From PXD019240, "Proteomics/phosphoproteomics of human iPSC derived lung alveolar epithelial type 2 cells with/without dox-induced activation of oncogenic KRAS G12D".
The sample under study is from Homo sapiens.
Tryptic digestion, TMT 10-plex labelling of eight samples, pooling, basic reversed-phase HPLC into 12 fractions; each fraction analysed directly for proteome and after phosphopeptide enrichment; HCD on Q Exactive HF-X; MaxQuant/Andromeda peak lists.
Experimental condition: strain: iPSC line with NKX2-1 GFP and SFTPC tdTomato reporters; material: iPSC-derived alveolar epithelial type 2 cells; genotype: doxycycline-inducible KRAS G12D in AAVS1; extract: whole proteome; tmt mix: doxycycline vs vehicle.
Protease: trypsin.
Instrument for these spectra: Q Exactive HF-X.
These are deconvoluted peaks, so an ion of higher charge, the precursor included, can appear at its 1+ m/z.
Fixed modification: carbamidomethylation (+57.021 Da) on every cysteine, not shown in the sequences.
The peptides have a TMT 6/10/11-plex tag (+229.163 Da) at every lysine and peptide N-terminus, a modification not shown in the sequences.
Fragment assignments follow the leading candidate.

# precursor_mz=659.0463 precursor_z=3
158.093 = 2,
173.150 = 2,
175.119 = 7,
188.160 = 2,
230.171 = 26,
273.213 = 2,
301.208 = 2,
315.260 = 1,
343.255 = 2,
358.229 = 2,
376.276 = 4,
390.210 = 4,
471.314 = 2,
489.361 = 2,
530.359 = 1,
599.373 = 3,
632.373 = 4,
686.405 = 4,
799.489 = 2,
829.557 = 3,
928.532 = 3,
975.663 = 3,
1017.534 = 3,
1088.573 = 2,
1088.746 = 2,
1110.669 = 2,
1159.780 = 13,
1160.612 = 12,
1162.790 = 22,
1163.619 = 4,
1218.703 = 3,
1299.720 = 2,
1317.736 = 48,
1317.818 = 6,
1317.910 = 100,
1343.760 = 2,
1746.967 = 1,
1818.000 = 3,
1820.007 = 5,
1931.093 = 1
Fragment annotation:
| m/z | ion |
|---|---|
| 175.119 | y1+ +R |
| 632.373 | y6+ |
| 1218.703 | y9+ +NKD |
| 1343.760 | b8+ |
| 158.093 | y1-NH3+ |
| 230.171 | cleaved tag |
Top hit: PTITDNKDGTVTVR
Certainty: 60%
Other candidates: anything else (confidence 40%)